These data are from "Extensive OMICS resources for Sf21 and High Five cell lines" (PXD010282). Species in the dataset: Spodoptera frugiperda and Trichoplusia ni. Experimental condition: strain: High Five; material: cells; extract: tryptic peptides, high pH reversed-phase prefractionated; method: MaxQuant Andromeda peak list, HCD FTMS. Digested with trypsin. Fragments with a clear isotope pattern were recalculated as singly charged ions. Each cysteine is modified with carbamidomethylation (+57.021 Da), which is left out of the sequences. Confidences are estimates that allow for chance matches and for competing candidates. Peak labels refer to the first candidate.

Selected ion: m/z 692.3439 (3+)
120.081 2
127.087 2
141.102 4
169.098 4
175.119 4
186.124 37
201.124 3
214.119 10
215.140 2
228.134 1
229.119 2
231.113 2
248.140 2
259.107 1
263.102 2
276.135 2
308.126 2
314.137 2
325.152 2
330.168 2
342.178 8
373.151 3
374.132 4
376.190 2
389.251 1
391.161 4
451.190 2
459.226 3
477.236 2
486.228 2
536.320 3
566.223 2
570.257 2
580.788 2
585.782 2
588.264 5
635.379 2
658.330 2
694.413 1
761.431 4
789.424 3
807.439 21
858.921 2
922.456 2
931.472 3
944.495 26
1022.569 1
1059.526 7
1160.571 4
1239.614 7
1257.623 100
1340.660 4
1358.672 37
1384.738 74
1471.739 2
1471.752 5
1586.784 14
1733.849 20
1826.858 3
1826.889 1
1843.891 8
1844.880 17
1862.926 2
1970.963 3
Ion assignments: y1 +R 175.12 | y3 +TI 389.25 | y4 +F 536.32 | y7 +N[Deamidated]GV 807.44 | y8 +H 944.50 | y9 +D 1059.53 | y10 +T 1160.57 | y10 2+ 580.79 | y11 +P 1257.62 | y12 +T 1358.67 | y13 +I 1471.75 | y14 +D 1586.78 | y15 +F 1733.85 | b2 +NV 214.12 | b3 +Q 342.18 | y7-H2O 789.42 | y11-H2O 1239.61 | y12-H2O 1340.66 | y15-NH3 2+ 858.92 | y16-H2O 1843.89 | y16-NH3 1844.88 | y16-H2O 2+ 922.46 | b3-NH3 325.15 | a2 186.12 | internal DI-CO 201.12 | internal IT 215.14 | internal VQ 228.13 | internal DI 229.12 | internal QF-CO 248.14 | internal FD 263.10 | internal QF 276.14 | internal PTD 314.14 | internal DIT 330.17 | internal QFD 391.16 | internal FDIT 477.24 | internal PTDHN[Deamidated] 566.22 | immonium F 120.08
Candidate: NVQFDITPTDHN[Deamidated]GVFTIR
Confidence: good
Close rivals: -
PTMs: deamidation on N12; Chemical formula: C92H139N25O30; Mass error: -1.0 ppm; Species: Trichoplusia ni; Neutral mass: 2074.010 Da